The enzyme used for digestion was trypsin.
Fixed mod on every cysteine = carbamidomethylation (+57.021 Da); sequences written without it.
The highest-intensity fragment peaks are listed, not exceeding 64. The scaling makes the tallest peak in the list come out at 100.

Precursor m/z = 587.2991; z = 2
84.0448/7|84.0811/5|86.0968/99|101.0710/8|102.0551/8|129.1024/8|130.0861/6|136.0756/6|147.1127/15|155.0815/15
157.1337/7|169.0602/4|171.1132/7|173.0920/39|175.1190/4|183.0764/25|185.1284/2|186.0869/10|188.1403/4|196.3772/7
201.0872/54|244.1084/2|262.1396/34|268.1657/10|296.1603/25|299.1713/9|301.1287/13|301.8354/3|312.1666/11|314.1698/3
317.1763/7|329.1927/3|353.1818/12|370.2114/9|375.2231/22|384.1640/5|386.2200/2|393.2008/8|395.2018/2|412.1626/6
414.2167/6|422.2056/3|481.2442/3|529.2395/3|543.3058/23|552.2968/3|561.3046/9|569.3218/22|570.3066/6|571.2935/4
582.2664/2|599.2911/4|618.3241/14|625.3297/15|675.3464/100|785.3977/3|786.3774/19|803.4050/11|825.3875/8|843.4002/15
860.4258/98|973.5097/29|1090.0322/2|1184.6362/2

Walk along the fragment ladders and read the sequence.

Converting the precursor at m/z 587.2991 (2+) to neutral mass gives 1172.584 Da.

y series read C-terminus first; origin at water plus a proton (19.018):
y1 147.1127: +128.0949 = K
y2 262.1396: +115.0269 = D
y3 375.2231: +113.0835 = L/I
y4 561.3046: +186.0815 = W
y5 618.3241: +57.0195 = G
y6 675.3464: +57.0223 = G
y7 803.4050: +128.0586 = Q
y8 860.4258: +57.0208 = G
y9 973.5097: +113.0839 = L/I
Interval from the last y ion to the full peptide (MH+): 200.08 = possibly A + E (order not shown)

The b-ion series, read from the N-terminus, with a start of 1.007 (one proton):
b2 201.0872: +200.0799 = possibly A + E (order not shown)
b3 314.1698: +113.0826 = L/I

That gives <gap 200.0799>LGQGGWLDK; these steps do not settle the rest. Mass does not tell L from I, so L stands for either.

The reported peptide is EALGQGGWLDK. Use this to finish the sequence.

- EA: calculated 200.080, observed 200.0799
The whole peptide comes to 1172.583 Da, against 1172.584 measured.

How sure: 99%
Interpreted peaks: 84.0448 [immonium E-H2O]; 84.0811 [immonium K-NH3]; 86.0968 [immonium L/I]; 101.0710 [immonium Q]; 102.0551 [a1+]; 129.1024 [y1-H2O+]; 130.0861 [y1-NH3+]; 147.1127 [y1+]; 157.1337 [internal AL-CO]; 171.1132 [internal LG]; 173.0920 [a2+]; 183.0764 [b2-H2O+]; 185.1284 [internal AL]; 186.0869 [internal GQ]; 201.0872 [b2+]; 244.1084 [internal GW]; 262.1396 [y2+]; 296.1603 [b3-H2O+]; 299.1713 [internal LGQ]; 301.1287 [internal GGW]; 314.1698 [b3+]; 353.1818 [b4-H2O+]; 370.2114 [internal ALGQ]; 375.2231 [y3+]; 393.2008 [y7-H2O++]; 414.2167 [internal GGWL]; 422.2056 [y8-NH3++]; 481.2442 [b5-H2O+]; 561.3046 [y4+]; 618.3241 [y5+]; 675.3464 [y6+]; 785.3977 [y7-H2O+]; 786.3774 [y7-NH3+]; 803.4050 [y7+]; 843.4002 [y8-NH3+]; 860.4258 [y8+]; 973.5097 [y9+]